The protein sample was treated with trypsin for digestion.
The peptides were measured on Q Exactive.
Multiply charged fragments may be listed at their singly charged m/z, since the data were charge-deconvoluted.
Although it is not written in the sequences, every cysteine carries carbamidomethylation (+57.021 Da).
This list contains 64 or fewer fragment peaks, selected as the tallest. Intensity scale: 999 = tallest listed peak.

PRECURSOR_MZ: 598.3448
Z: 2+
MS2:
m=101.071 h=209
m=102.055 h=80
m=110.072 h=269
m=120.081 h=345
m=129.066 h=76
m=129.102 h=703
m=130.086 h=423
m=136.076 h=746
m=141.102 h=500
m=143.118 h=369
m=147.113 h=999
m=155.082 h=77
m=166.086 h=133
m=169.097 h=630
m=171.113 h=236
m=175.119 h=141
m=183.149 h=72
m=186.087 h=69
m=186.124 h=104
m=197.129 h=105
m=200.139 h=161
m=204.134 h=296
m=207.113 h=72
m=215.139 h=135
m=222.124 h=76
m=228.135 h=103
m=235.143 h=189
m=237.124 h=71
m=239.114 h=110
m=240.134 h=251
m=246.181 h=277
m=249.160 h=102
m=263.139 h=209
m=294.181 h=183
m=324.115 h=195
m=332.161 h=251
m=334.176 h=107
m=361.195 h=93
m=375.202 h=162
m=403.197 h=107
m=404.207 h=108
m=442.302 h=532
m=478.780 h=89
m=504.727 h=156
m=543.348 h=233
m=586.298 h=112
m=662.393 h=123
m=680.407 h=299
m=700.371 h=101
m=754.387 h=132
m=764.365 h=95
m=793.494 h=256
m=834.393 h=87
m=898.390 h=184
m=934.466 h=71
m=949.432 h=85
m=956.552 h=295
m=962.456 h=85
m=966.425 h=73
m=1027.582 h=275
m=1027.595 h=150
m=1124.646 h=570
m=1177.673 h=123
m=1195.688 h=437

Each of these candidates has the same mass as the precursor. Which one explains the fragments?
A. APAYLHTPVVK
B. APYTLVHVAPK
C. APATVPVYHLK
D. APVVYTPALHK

A, i.e. APAYLHTPVVK.

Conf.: 99%
Peak labels: [(110.072, "immonium H"), (129.102, "y1-H2O"), (130.086, "y1-NH3"), (136.076, "immonium Y"), (141.102, "a2"), (147.113, "y1"), (169.097, "b2"), (197.129, "int(PV)"), (222.124, "b3-H2O"), (239.114, "int(HT)"), (240.134, "b3"), (246.181, "y2"), (332.161, "int(PAY)"), (375.202, "a4"), (403.197, "b4"), (442.302, "y4"), (478.780, "y8++"), (543.348, "y5"), (662.393, "y6-H2O"), (680.407, "y6"), (754.387, "b7"), (793.494, "y7"), (956.552, "y8"), (1027.595, "y9"), (1124.646, "y10"), (1195.688, "prec")]